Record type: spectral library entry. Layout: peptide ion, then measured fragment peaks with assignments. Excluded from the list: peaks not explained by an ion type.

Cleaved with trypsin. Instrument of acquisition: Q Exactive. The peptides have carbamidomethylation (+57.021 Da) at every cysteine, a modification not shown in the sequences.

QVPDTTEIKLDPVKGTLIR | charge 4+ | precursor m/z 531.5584
* 101.070|6 a(1)
* 102.055|5 imm(E)
* 169.134|20 int VP-CO
* 175.119|16 y(1)
* 185.092|22 int PD-CO
* 197.129|8 int VP
* 200.140|58 a(2)
* 210.124|16 b(2)-H2O
* 213.087|29 int PD
* 228.134|7 b(2)
* 231.097|7 int TE
* 314.135|17 int PDT
* 357.212|7 int KLD
* 401.288|5 y(3)
* 502.334|5 y(4)
* 544.223|13 int PDTTE
* 559.357|62 y(5)
* 657.309|5 int PDTTEI
* 670.424|10 y(6)-NH3
* 687.450|62 y(6)
* 786.523|10 y(7)
* 883.573|100 y(8)
* 998.600|22 y(9)
* 1111.689|7 y(10)
* 1239.762|17 y(11)
* 1352.857|5 y(12)
* 1582.946|8 y(14)
* 1799.011|6 y(16)
Conf.: 99%

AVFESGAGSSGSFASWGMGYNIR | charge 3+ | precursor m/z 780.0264
* 104.054|2 imm(M)
* 120.081|100 imm(F)
* 136.076|10 imm(Y)
* 143.118|21 a(2)
* 145.061|3 int SG
* 158.093|3 y(1)-NH3
* 159.092|69 imm(W)
* 171.113|13 b(2)
* 175.119|19 y(1)
* 200.140|2 int NI-CO
* 228.135|4 int NI
* 249.123|5 int FE-CO
* 271.177|2 y(2)-NH3
* 277.119|14 int FE
* 288.204|5 y(2)
* 318.182|5 b(3)
* 331.140|3 int SWG
* 335.135|4 int GYN
* 364.150|4 int FES
* 385.219|4 y(3)-NH3
* 402.246|3 y(3)
* 490.229|2 y(8)-NH3 2+
* 565.311|4 y(4)
* 622.333|36 y(5)
* 753.373|19 y(6)
* 793.374|3 y(7)-NH3
* 810.395|87 y(7)
* 996.469|24 y(8)
* 1083.505|18 y(9)
Conf.: 99%

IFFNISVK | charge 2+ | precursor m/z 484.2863
* 120.081|100 imm(F)
* 129.103|11 y(1)-H2O
* 130.087|8 y(1)-NH3
* 147.113|16 y(1)
* 200.140|5 int NI-CO
* 201.124|2 int IS
* 228.135|5 int NI
* 233.166|26 a(2)
* 246.182|8 y(2)
* 261.160|3 b(2)
* 262.119|24 int FN
* 267.150|12 int FF-CO
* 295.145|7 int FF
* 297.157|6 int NIS-H2O
* 315.167|2 int NIS
* 333.215|17 y(3)
* 375.204|5 int FNI
* 409.188|9 int FFN
* 446.298|7 y(4)
* 462.237|3 int FNIS
* 560.341|7 y(5)
* 707.409|18 y(6)
* 854.478|9 y(7)
Conf.: 99%

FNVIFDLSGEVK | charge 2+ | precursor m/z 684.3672
* 102.056|17 imm(E)
* 120.081|87 imm(F)
* 129.103|37 y(1)-H2O
* 130.087|18 y(1)-NH3
* 147.113|27 y(1)
* 245.093|16 b(2)-NH3
* 246.182|16 y(2)
* 262.120|100 b(2)
* 361.189|28 b(3)
* 632.362|14 y(6)
* 894.455|41 y(8)
* 1007.538|34 y(9)
Conf.: 99%

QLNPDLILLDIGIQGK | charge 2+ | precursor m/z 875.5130
* 101.071|49 a(1)
* 129.102|41 y(1)-H2O
* 147.113|19 y(1)
* 204.134|55 y(2)
* 213.088|91 int PD
* 214.156|88 a(2)
* 224.140|48 b(2)-H2O
* 225.124|68 b(2)-NH3
* 229.120|20 int DL
* 242.150|100 b(2)
* 314.182|42 y(3)-H2O
* 315.167|56 y(3)-NH3
* 326.172|88 int PDL
* 332.192|62 y(3)
* 338.182|41 b(3)-H2O
* 339.168|61 b(3)-NH3
* 342.204|29 int DLI
* 356.194|44 b(3)
* 399.225|27 int LDIG
* 439.256|40 int PDLI
* 440.211|18 int LNPD
* 502.300|52 y(5)
* 551.246|21 b(5)-NH3
* 552.340|17 int PDLIL
* 615.385|50 y(6)
* 730.409|58 y(7)
* 843.487|46 y(8)
* 956.566|72 y(9)
* 1069.667|25 y(10)
Conf.: 99%